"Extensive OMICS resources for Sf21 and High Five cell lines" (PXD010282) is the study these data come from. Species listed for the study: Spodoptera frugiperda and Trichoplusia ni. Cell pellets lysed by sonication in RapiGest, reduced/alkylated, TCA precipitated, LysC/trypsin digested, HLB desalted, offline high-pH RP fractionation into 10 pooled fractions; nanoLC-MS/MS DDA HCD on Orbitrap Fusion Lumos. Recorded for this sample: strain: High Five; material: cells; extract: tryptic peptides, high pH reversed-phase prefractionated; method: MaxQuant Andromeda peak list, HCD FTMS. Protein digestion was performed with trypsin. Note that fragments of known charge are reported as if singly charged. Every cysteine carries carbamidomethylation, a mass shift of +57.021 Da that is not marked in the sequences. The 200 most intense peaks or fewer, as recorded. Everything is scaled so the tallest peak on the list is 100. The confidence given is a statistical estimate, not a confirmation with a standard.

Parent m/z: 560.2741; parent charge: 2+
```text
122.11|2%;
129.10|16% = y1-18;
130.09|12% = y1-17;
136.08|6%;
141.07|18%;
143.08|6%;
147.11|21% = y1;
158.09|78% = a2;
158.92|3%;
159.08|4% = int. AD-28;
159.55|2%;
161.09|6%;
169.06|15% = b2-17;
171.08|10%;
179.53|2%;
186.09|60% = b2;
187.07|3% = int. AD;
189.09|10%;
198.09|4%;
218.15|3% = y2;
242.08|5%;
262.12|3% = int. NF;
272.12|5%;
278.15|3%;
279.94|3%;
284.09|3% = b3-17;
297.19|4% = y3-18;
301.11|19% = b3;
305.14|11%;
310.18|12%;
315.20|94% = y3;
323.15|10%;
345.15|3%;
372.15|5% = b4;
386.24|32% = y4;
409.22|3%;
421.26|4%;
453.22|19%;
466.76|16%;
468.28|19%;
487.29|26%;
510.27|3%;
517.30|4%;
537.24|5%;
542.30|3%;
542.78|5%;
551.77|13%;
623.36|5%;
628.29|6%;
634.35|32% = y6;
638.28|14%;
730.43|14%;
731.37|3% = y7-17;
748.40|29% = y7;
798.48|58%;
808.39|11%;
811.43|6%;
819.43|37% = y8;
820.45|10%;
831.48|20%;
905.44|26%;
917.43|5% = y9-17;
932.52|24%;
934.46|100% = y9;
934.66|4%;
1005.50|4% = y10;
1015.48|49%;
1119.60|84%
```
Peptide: NADANFTAPAK, probability 99%
PTMs: none | Theoretical neutral mass: 1118.5356 Da | Error: -1.8 ppm | Share of listed intensity explained: 50% | Bonds covered: 9 of 10 | Taxon: Trichoplusia ni | Observed mass: 1118.534 Da | Order taken from the database: F6-T7